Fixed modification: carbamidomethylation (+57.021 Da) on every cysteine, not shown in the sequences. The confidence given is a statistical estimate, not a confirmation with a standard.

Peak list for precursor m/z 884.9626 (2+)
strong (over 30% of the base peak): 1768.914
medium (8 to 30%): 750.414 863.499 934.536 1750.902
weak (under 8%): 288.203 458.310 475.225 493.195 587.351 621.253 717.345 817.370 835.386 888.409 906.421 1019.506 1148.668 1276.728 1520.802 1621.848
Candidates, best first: {"FTEDQK(hib)AIYEAVLR": "probable"}
Modifications: hydroxyisobutyrylation on K6
Elemental formula: C80H125N19O26
Calculated mass: 1767.9043 Da
Error: +3.6 ppm
From protein: Xaa-Pro dipeptidase (Pepd, Q11136)
Fragment annotation: y2 288.203, y4 458.310, y5 587.351, y6 750.414, y7 863.499, y8 934.536, y9 1148.668, y10 1276.728, y12 1520.802, y13 1621.848, b4 493.195, b5 621.253, b6 835.386, b7 906.421, b8 1019.506, b6-H2O 817.370, b7-H2O 888.409, p 1768.914

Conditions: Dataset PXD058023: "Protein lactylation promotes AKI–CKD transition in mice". Source species: Mus musculus. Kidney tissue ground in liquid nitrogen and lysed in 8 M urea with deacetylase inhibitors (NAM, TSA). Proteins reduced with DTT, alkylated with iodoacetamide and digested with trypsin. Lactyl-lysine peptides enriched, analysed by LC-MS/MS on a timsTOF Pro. Recorded for this sample: material: kidney. Protease for the digest: trypsin. MS/MS acquired on timsTOF Pro. Processing: isotope clusters collapsed and converted to charge 1; other peaks left as measured.